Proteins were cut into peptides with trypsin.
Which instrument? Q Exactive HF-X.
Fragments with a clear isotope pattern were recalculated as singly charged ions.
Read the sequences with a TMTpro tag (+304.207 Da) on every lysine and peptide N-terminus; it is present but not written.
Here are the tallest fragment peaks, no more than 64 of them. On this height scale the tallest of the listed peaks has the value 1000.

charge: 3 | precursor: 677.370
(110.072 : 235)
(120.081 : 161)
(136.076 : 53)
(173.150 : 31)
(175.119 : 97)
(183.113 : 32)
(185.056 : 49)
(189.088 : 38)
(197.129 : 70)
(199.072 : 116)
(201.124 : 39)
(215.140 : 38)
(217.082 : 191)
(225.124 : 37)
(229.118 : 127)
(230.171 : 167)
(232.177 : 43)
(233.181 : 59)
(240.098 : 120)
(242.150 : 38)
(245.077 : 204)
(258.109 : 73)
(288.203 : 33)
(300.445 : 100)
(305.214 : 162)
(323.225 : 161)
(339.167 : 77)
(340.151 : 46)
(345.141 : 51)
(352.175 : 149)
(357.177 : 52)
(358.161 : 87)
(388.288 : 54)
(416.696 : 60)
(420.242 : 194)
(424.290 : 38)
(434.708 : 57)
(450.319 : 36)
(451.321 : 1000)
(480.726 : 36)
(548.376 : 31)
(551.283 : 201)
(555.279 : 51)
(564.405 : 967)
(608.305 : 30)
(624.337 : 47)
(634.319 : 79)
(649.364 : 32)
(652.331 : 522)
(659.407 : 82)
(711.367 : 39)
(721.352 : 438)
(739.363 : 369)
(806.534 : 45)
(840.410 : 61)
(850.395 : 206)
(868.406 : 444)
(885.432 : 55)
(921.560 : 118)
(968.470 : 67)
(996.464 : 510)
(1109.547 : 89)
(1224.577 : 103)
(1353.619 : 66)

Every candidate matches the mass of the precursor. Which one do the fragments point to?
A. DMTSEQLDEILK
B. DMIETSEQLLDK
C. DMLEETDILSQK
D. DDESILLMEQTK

Candidate A. The counts of b and y ions that match are 13 for A, 3 for B, 3 for C and 2 for D.

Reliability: very strong, 99%
Peak annotations:
189.088 int(TS)
199.072 int(SE-H2O)
201.124 int(LD-CO)
217.082 int(SE)
229.118 int(LD)
240.098 int(EQ-H2O)
242.150 int(QL)
245.077 int(DE)
258.109 int(EQ)
305.214 whole tag
340.151 int(LDE-H2O)
345.141 int(SEQ)
357.177 int(QLD)
358.161 int(LDE)
420.242 b1
451.321 y1
551.283 b2
564.405 y2
624.337 a3
634.319 b3-H2O
652.331 b3
711.367 a4
721.352 b4-H2O
739.363 b4
806.534 y4
840.410 a5
850.395 b5-H2O
868.406 b5
921.560 y5
968.470 a6
996.464 b6
1109.547 b7
1224.577 b8
1353.619 b9